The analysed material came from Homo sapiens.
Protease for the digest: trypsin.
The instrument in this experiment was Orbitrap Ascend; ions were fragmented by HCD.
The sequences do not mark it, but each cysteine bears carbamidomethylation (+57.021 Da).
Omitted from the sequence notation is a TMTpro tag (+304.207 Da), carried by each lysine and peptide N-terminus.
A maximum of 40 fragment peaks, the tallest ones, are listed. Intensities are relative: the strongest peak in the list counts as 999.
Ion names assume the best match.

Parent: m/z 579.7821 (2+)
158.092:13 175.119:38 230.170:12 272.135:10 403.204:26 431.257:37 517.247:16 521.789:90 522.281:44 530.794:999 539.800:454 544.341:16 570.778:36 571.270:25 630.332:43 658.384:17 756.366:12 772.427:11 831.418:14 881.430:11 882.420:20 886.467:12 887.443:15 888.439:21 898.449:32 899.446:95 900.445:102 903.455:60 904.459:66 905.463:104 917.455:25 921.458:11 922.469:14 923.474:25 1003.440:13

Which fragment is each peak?
158.09: y1-NH3; 175.12: y1; 272.14: y2-NH3; 403.20: y4; 431.26: b2-H3PO4; 517.25: y5; 530.79: parent-H3PO4++; 544.34: b3-H3PO4; 570.78: parent-H2O++; 571.27: parent-NH3++; 630.33: y6; 658.38: b4-H3PO4; 756.37: b4; 772.43: b6-H3PO4; 886.47: b7-H3PO4

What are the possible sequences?
GS[+79.9663]LNGGNR
Confidence: 99%
Lower-ranked matches: none close